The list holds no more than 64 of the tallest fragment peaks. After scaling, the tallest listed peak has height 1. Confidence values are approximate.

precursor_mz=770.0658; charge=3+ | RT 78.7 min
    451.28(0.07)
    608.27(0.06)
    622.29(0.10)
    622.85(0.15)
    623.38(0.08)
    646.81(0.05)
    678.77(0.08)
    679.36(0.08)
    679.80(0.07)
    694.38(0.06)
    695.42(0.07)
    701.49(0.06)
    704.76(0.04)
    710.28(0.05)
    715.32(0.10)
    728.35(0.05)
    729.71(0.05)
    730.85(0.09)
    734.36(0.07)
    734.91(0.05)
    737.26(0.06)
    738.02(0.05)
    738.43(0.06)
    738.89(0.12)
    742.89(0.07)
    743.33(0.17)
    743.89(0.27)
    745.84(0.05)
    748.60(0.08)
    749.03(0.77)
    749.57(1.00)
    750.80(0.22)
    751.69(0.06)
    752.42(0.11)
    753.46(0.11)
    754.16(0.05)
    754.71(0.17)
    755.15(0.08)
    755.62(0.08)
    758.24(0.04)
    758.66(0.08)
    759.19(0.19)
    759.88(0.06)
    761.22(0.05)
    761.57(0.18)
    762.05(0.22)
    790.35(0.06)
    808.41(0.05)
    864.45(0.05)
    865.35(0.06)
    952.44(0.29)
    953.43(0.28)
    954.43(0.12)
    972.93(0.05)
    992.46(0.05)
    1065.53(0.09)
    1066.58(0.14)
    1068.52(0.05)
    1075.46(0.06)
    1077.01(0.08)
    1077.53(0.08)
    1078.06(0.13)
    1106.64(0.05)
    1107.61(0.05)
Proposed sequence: [TMTpro]-M[Oxidation]IEAVQNHIGSLNWGYR
Match probability: 0.90
Error: +0.0 ppm
Bonds covered: 7 of 16
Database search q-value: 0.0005
Protein's organism: Homo sapiens
Neutral mass: 2307.176 Da
Order taken from the database: M1-E3, A4-Q6, G10-S11, N13-R17
Annotated peaks:
622.29 b(8)²⁺
678.77 b(9)²⁺
694.38 b(3)
695.42 y(5)
808.41 y(6)
952.44 y(8)
992.46 b(6)
1065.53 y(9)
1106.64 b(7)

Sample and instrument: Species sampled: Homo sapiens. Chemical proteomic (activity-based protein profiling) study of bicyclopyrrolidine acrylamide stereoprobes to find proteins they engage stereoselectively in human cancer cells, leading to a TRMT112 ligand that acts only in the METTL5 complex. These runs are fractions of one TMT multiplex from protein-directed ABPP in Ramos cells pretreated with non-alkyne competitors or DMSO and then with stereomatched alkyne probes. Conditions of this sample: strain: Ramos; material: cells; extract: streptavidin enrichment of probe-labelled proteins (protein-directed ABPP); method: TMT multiplex, MS3, Orbitrap; multiplexed conditions: DMSO or competitors FWG-1A, FWG-1B, FWG-2A, FWG-2B (50 µM, 3 h) followed by alkyne probes FWG-3A, FWG-3B, FWG-4A, FWG-4B (10 µM, 1 h); fraction: 01. The protease used was trypsin. Fragmentation was done with CID. MS2 resolution: low (0.5 m/z tolerance).